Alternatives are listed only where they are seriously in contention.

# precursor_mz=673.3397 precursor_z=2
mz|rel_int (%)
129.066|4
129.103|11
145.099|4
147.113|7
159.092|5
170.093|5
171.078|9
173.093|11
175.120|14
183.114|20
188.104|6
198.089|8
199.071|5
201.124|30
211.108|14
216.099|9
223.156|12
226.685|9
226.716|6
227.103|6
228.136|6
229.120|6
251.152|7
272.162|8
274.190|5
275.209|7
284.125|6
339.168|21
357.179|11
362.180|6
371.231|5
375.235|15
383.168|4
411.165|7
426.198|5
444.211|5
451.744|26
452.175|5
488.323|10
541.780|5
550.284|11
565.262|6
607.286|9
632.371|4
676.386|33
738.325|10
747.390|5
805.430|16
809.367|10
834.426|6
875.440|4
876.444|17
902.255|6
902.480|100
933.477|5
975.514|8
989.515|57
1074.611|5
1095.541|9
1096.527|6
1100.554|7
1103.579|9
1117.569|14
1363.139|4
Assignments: 902.480 (y8) | 989.515 (y9) | 676.386 (y6) | 201.124 (a2) | 451.744 (y8(2+)) | 339.168 (b3-H2O) | 805.430 (y7) | 375.235 (y3) | 1117.569 (y10) | 211.108 (b2-H2O) | 175.120 (y1) | 357.179 (b3) | 550.284 (y10-H2O(2+)) | 488.323 (y4) | 216.099 (internal-QS) | 198.089 (internal-QS-H2O) | 1100.554 (y10-NH3) | 227.103 (internal-PE) | 284.125 (internal-PEG) | 228.136 (internal-VQ) | 188.104 (internal-QS-CO) | 229.120 (b2) | 426.198 (b4-H2O) | 444.211 (b4)
Peptide candidates:
1. EVQSPEGMISLR [99%]
Modifications: none
Elemental formula: C56H96N16O20S
Calculated mass: 1344.6708 Da
Mass error: -4.4 ppm
Matched intensity: 60%
Bonds covered: 8 of 11
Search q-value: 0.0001
Source protein: Nucleolar protein 6 (NOL6, Q9H6R4)
Protein positions: 808-819
Probably mixed in: TDGHPVMAAGSPC[Carbamidomethyl]GHIGLWDLEDKK, charge 4, m/z 673.57; its peaks: 147.113 (y1) | 275.209 (y2) | 411.165 (b4) | 607.286 (b6) | 738.325 (b7) | 747.390 (y6) | 809.367 (b8) | 933.477 (y7) | 1103.579 (y9)

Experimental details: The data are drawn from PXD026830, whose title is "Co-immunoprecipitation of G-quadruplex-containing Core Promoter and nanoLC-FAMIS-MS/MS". This one is from Homo sapiens. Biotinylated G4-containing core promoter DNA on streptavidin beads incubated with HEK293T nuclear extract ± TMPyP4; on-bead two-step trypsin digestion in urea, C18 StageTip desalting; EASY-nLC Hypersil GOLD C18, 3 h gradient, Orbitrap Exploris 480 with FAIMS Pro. Sample conditions: strain: HEK293T; material: nuclear extract; extract: pull-down with biotinylated G4-containing core promoter DNA; treatment: vehicle (DMSO). Proteolysis was carried out with trypsin. Instrument = Orbitrap Exploris 480; fragmentation = HCD.